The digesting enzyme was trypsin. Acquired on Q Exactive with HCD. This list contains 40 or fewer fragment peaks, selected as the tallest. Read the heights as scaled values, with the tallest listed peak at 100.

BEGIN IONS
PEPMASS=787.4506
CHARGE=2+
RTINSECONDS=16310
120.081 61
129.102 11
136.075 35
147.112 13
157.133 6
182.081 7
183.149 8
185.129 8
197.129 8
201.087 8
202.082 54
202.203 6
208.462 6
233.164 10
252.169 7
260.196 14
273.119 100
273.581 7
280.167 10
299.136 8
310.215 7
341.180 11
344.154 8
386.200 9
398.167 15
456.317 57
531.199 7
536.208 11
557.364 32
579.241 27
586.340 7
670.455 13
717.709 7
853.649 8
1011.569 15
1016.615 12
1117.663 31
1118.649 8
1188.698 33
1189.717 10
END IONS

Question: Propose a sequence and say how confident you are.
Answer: SNALATAQFLTPVLK
ID confidence: 0.99
Could also be: none

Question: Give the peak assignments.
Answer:
Imm-F: 120.081
y1-H2O: 129.102
y1: 147.112
int. AL-CO: 157.133
int. AL: 185.129
int. PV: 197.129
b2: 202.082
y2: 260.196
b3: 273.119
int. PVL: 310.215
b4: 386.200
y4: 456.317
y5: 557.364
y11-NH3(2+): 586.340
y6: 670.455
y9: 1016.615
y10: 1117.663
y11: 1188.698

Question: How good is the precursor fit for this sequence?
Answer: m/z (calc) = 787.4510; error = -0.6 ppm.